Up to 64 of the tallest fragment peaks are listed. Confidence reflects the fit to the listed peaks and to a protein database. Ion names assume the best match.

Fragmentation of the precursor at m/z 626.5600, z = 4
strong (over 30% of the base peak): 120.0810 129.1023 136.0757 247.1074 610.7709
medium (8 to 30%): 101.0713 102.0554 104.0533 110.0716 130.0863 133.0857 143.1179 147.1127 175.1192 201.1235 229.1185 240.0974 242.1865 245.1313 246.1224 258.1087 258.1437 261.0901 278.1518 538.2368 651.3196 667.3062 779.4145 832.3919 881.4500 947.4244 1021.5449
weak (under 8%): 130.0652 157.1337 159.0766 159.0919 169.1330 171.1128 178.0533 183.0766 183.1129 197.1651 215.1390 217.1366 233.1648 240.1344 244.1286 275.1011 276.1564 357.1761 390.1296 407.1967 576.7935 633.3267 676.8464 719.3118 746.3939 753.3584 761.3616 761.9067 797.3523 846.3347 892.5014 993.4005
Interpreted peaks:
* 129.10 = y1-H2O
* 120.08 = imm(F)
* 136.08 = imm(Y)
* 610.77 = b11-H2O++
* 147.11 = y1
* 130.09 = y1-NH3
* 104.05 = imm(M)
* 201.12 = internal-ID-CO
* 651.32 = y5
* 102.06 = imm(E)
* 229.12 = internal-ID
* 779.41 = y6
* 258.14 = y2-H2O
* 667.31 = b12-H2O++
* 538.24 = y4
* 1021.54 = y8
* 101.07 = a1
* 242.19 = internal-LK
* 261.09 = internal-ME
* 245.13 = internal-LM
* 892.50 = y7
* 407.20 = y3
* 275.10 = b2-NH3
* 276.16 = y2
* 993.40 = b9-NH3
* 217.14 = internal-LM-CO
* 797.35 = b14-H2O++
* 390.13 = b3-NH3
* 846.33 = b8-NH3
* 576.79 = y9++
Putative peptide: QYDAGRDGFIDLMELKLMMEK [90%]
Modified residues: none; Calculated mass: 2502.1957 Da; Precursor error: +6.1 ppm; Matched intensity: 62%; Cleavages seen: 9 of 20; Protein: EF-hand domain-containing protein D2 (EFHD2, Q96C19); Organism: Homo sapiens

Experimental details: The origin of the sample is Homo sapiens. Conditions of this sample: material: peripheral blood mononuclear cells; treatment: inflammatory stimulation; extract: cytoplasmic protein fraction; method: Q Exactive, shotgun LC-MS/MS. Cleavage enzyme: trypsin. Ion dissociation was performed by HCD.